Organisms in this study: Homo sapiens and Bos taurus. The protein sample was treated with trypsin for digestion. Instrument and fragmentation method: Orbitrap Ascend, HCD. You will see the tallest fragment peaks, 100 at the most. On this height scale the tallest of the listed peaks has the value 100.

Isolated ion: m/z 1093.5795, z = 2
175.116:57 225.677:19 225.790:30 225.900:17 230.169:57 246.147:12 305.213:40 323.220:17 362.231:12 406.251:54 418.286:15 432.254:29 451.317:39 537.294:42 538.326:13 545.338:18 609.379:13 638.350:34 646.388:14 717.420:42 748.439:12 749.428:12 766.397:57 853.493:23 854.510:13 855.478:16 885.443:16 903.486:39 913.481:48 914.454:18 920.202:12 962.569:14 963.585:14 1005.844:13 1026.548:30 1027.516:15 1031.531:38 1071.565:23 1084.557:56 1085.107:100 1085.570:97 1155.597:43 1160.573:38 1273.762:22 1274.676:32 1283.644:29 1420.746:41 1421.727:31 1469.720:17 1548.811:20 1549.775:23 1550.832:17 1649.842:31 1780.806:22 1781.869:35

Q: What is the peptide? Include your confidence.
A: (+304.21)-TMTQFLEQGEATLSVAR (0.90)

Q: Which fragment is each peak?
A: y1 175.116, whole tag 305.213, y4 432.254, b2 537.294, y5 545.338, b3 638.350, y6 646.388, y7 717.420, b4 766.397, y9 903.486, b5 913.481, b6 1026.548, y10 1031.531, precursor-18(2+) 1084.557, b7 1155.597, y11 1160.573, b8 1283.644, y13 1420.746, b10 1469.720, y14 1548.811, y15 1649.842

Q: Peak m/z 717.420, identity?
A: The peak at m/z 717.420 comes from y7, that is, the last 7 residues (ATLSVAR), charge 1+.